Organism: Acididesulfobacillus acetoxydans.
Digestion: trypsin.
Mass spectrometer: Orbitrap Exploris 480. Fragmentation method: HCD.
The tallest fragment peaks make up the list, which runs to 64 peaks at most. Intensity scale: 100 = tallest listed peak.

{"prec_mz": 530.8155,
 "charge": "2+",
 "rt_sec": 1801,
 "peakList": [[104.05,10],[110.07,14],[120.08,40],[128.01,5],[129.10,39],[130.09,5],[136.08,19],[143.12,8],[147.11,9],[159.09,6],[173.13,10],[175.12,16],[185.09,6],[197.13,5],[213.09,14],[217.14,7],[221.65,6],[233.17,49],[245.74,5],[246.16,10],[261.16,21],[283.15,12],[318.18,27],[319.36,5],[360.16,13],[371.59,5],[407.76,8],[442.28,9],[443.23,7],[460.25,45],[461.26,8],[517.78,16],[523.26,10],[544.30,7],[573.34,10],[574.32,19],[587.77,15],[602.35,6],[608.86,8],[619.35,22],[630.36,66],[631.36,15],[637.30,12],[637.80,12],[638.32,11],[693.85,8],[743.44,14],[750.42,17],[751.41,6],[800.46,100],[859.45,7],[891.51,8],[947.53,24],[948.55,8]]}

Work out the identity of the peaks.
y1 +R (175.12), y4 +PTS (460.25), y5 +I (573.34), y6 +G (630.36), y7 +I (743.44), y8 +G (800.46), y9 +F (947.53), b2 +IF (261.16), b3 +G (318.18), y4-NH3 (443.23), a2 (233.17), Imm-F (120.08)

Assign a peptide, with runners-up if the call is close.
- IFGIGIPTSR, 0.99